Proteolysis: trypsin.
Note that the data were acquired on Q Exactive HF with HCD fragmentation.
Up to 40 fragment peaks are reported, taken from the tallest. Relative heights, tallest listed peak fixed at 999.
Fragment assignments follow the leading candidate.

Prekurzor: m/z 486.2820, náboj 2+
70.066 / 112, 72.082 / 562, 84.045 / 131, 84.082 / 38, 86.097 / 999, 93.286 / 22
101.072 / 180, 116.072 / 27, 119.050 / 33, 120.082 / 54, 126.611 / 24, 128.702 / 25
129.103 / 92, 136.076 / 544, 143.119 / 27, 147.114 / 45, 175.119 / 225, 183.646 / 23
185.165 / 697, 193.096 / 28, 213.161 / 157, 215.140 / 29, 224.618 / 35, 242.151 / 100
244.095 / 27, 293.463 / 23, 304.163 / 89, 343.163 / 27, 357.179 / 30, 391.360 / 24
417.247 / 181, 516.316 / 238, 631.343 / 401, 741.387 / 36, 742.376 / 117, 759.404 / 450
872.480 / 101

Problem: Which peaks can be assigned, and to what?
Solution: 72.082 (imm V); 84.045 (imm E-H2O); 86.097 (imm L/I); 101.072 (imm Q); 175.119 (y1); 185.165 (a2); 213.161 (b2); 242.151 (LQ internal); 244.095 (QD internal); 304.163 (y2); 343.163 (QDV internal); 357.179 (LQD internal); 417.247 (y3); 516.316 (y4); 631.343 (y5); 741.387 (y6-H2O); 742.376 (y6-NH3); 759.404 (y6); 872.480 (y7)

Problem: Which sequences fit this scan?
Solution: VLQDVIER, 99%

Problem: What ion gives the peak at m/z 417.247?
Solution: At m/z 417.247: y3, corresponding to the last 3 residues (IER), charge 1+.

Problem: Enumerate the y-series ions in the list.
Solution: y1, y2, y3, y4, y5, y6 and y7.